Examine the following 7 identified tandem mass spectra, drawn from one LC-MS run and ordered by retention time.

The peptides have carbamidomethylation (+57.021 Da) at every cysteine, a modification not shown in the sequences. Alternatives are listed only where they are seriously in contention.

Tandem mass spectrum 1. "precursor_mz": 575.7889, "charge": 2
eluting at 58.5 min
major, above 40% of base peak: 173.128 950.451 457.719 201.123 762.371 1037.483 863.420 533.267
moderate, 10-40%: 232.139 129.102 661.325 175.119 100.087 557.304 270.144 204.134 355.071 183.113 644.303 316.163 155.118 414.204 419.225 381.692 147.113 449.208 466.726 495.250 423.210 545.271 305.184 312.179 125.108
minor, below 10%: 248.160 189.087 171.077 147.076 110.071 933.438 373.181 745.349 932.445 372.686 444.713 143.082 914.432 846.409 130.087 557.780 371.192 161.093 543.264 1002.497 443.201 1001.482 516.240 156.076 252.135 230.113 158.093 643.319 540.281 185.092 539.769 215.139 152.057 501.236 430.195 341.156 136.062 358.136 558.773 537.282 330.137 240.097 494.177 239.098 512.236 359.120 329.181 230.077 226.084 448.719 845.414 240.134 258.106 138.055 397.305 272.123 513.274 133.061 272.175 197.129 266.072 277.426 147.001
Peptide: LSSTTQNNTGK, confident, 99%
Modified residues: none
Error: +0.6 ppm
Peak identities: y1 (147.11), y2 (204.13), y3 (305.18), y4 (419.23), y5 (533.27), y6 (661.33), y7 (762.37), y7^2+ (381.69), y8 (863.42), y9 (950.45), y10 (1037.48), b2 (201.12), y1-18 (129.10), y1-17 (130.09), y5-17 (516.24), y6-18 (643.32), y6-17 (644.30), y7-17 (745.35), y7-18^2+ (372.69), y7-17^2+ (373.18), y8-18 (845.41), y8-18^2+ (423.21), y9-18 (932.45), y9-18^2+ (466.73), b2-18 (183.11), b3-18 (270.14), b4-18 (371.19), a2 (173.13), int ST-28 (161.09), int ST-18 (171.08), int ST (189.09), int TQ (230.11)

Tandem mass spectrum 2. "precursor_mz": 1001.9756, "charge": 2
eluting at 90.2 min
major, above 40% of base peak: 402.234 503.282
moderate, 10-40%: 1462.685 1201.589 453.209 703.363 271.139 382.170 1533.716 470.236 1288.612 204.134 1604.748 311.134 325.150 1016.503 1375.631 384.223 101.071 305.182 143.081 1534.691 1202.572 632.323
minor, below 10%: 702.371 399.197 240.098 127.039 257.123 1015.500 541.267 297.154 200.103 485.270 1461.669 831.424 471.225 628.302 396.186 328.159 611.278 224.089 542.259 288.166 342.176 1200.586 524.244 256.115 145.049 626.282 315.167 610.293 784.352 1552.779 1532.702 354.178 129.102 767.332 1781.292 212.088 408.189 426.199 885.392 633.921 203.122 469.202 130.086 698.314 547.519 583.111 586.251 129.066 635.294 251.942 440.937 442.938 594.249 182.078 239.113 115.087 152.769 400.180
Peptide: AAQQAASSSGQGQQAQ(+0.98)TPTGK, confident, 98%
Modified residues: deamidation on Q16
Error: +0.7 ppm
Peak identities: y2 (204.13), y3 (305.18), y4 (402.23), y5 (503.28), y6 (632.32), y7 (703.36), y8 (831.42), y10 (1016.50), y12 (1201.59), y13 (1288.61), y14 (1375.63), y15 (1462.69), y16 (1533.72), y17 (1604.75), b2 (143.08), b3 (271.14), b4 (399.20), b5 (470.24), b6 (541.27), b7 (628.30), y1-18 (129.10), y1-17 (130.09), y4-18 (384.22), y5-18 (485.27), b4-17 (382.17), b5-17 (453.21), b6-17 (524.24), b7-18 (610.29), b7-17 (611.28), b8-17 (698.31), b9-18 (784.35), a2 (115.09), int AQ (200.10), int QQ (257.12), int AQQ (328.16), imm(Q) (101.07)

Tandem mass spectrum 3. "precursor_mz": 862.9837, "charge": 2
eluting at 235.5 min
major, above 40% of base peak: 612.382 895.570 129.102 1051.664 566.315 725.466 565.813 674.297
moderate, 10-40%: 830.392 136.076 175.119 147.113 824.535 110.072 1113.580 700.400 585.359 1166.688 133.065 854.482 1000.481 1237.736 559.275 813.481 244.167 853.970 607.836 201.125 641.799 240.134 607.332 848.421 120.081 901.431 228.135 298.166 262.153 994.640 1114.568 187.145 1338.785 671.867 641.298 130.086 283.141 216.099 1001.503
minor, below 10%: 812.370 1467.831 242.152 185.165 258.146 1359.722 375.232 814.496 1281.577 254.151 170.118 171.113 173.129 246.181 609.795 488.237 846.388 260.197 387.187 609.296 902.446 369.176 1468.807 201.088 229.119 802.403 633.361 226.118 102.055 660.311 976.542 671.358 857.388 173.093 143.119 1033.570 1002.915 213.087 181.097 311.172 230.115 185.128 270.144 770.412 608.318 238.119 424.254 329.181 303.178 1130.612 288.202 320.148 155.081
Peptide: KEQ(+0.98)TADGVAVIPVLQR, confident, 99%
Modified residues: deamidation on Q3
Error: +3.5 ppm
Peak identities: y1 (175.12), y2 (303.18), y5 (612.38), y6 (725.47), y7 (824.54), y8 (895.57), y9 (994.64), y10 (1051.66), y11 (1166.69), y12 (1237.74), y13 (1338.79), y14 (1467.83), b2 (258.15), b3 (387.19), b4 (488.24), b5 (559.28), b6 (674.30), b8 (830.39), b9 (901.43), b10 (1000.48), b11 (1113.58), b2-18 (240.13), b3-18 (369.18), b8-18 (812.37), precursor-18^2+ (853.97), precursor-17^2+ (854.48), int VA-28 (143.12), int TA-18 (155.08), int VA (171.11), int TA (173.09), int GVA (228.14), int LQ (242.15), imm(E) (102.06)

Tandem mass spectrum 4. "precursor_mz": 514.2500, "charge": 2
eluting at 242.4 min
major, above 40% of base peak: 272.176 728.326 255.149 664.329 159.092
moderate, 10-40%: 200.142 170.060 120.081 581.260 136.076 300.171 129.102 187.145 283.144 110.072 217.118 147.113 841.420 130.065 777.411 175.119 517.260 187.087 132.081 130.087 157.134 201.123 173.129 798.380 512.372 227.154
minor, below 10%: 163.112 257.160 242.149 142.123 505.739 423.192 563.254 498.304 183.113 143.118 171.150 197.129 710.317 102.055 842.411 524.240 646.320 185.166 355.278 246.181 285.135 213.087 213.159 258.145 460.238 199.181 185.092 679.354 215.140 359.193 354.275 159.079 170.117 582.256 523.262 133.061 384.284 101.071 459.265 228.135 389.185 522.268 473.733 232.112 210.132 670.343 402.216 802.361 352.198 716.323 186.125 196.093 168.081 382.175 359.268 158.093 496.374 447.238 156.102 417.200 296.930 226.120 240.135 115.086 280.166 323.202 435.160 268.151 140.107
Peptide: WLFGTM(+15.99)EK, confident, 99%
Modified residues: oxidation on M6
Error: +1.0 ppm
Peak identities: y1 (147.11), y3 (423.19), y4 (524.24), y5 (581.26), y6 (728.33), y7 (841.42), b2 (300.17), b3 (447.24), y1-18 (129.10), y1-17 (130.09), y2-18 (258.15), y3-64 (359.19), y4-64 (460.24), y5-64 (517.26), y5-18 (563.25), y6-64 (664.33), y6-18 (710.32), y7-64 (777.41), a2 (272.18), precursor-17^2+ (505.74), imm(E) (102.06), imm(F) (120.08), imm(W) (159.09)

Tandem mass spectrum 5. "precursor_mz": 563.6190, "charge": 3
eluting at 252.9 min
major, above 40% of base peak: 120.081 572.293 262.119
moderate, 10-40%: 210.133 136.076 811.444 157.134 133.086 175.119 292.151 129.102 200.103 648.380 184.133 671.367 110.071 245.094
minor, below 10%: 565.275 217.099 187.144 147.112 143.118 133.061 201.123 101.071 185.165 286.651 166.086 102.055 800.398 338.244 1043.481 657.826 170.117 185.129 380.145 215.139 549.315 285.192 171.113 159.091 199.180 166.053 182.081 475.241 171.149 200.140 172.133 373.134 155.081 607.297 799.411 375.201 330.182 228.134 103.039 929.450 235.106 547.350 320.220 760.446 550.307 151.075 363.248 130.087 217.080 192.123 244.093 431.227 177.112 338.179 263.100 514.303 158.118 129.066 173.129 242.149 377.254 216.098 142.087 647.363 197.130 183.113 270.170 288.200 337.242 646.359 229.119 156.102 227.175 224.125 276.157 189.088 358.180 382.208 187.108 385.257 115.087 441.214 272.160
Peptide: FNLTGLNEQ(+0.98)VPHYR, probable, 90% / FNLTGLN(+0.98)EQVPHYR, unlikely, 5%
The site of the modification is ambiguous.
Modified residues: deamidation on Q9
Error: +2.0 ppm
Peak identities (best match): y1 (175.12), y2 (338.18), y3 (475.24), y4 (572.29), y4^2+ (286.65), y5 (671.37), y6 (800.40), y7 (929.45), y8 (1043.48), y10^2+ (607.30), y11^2+ (657.83), b2 (262.12), b3 (375.20), b6 (646.36), b2-17 (245.09), b3-17 (358.18), int GL-28 (143.12), int GL (171.11), int LT-28 (187.14), int VP (197.13), int NL-28 (200.14), int Q(+0.98)V-28 (201.12), int LT (215.14), int NE-28 (216.10), int NL (228.13), int Q(+0.98)V (229.12), int NE (244.09), int LTG (272.16), int NEQ(+0.98) (373.13), imm(E) (102.06), imm(H) (110.07), imm(F) (120.08), imm(Y) (136.08)

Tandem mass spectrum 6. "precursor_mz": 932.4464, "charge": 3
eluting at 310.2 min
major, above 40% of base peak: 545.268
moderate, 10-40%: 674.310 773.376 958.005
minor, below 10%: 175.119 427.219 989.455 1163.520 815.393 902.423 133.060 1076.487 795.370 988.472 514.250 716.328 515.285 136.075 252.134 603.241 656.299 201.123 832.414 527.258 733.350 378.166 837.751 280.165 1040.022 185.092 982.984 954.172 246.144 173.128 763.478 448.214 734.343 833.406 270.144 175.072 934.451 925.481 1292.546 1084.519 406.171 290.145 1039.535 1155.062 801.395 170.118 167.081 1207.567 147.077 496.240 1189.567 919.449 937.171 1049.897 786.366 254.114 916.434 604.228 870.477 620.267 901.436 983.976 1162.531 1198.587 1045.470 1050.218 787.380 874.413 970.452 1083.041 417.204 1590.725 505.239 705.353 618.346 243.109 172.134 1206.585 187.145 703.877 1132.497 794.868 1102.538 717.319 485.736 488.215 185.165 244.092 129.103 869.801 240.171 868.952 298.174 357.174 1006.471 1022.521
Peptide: QNYVDLVSSLSPSLESSSQ(+0.98)VEPGTDR, confident, 99%
Modified residues: deamidation on Q19
Error: +1.0 ppm
Peak identities: y1 (175.12), y2 (290.15), y4 (448.21), y5 (545.27), y6 (674.31), y7 (773.38), y8 (902.42), y9 (989.46), y10 (1076.49), y11 (1163.52), y12 (1292.55), y15^2+ (795.37), b2 (243.11), b3 (406.17), b4 (505.24), b5 (620.27), b6 (733.35), b7 (832.41), b8 (919.45), b9 (1006.47), b11 (1206.59), y5-18 (527.26), y6-18 (656.30), y15-18^2+ (786.37), b4-17 (488.22), b5-17 (603.24), b6-17 (716.33), b7-17 (815.39), b8-18 (901.44), b9-18 (988.47), b10-17 (1102.54), b11-17 (1189.57), a6 (705.35), int SS-28 (147.08), int SP-18 (167.08), int SL-28 (173.13), int SS (175.07), int SP (185.09), int SL (201.12), int LSP-18 (280.17), int LSP (298.17), int YVD (378.17), int PSLE (427.22), int PSLES (514.25), imm(Y) (136.08)

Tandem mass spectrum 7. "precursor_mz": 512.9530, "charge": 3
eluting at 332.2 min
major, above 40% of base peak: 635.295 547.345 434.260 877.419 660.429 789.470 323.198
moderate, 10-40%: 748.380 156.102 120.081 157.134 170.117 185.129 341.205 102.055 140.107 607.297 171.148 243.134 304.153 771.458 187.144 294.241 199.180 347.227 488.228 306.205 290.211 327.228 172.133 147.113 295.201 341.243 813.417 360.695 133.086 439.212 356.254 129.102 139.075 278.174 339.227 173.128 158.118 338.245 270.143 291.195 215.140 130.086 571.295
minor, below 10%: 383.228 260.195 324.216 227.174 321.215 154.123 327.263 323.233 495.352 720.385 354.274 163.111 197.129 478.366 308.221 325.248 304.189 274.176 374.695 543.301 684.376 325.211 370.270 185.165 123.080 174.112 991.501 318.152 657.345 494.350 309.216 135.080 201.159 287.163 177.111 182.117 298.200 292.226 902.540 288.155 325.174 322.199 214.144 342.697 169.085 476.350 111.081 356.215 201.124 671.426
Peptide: M(+15.99)RPSFLEIISSIK, confident, 99%
Modified residues: oxidation on M1
Error: -0.6 ppm
Peak identities: y1 (147.11), y2 (260.20), y3 (347.23), y4 (434.26), y5 (547.35), y5^2+ (274.18), y6 (660.43), y7 (789.47), b4 (488.23), b5 (635.30), b5^2+ (318.15), b6 (748.38), b6^2+ (374.70), b7 (877.42), b7^2+ (439.21), y1-18 (129.10), y1-17 (130.09), y7-18 (771.46), b5-64 (571.30), a5 (607.30), a6 (720.39), int IS-28 (173.13), int II-28 (199.18), int IS (201.12), int LE-28 (215.14), int II (227.17), int LE (243.13), int ISS-18 (270.14), int ISS (288.16), int LEI (356.22), imm(E) (102.06), imm(F) (120.08)

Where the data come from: The origin of the sample is Homo sapiens. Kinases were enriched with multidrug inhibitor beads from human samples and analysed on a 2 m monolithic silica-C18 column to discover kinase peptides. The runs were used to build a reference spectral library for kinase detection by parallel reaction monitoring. Conditions of this sample: extract: multidrug inhibitor bead kinase enrichment; method: 2 m monolithic silica-C18 column, Q Exactive. Enzymatic digestion was performed using trypsin. Fragmentation method: HCD.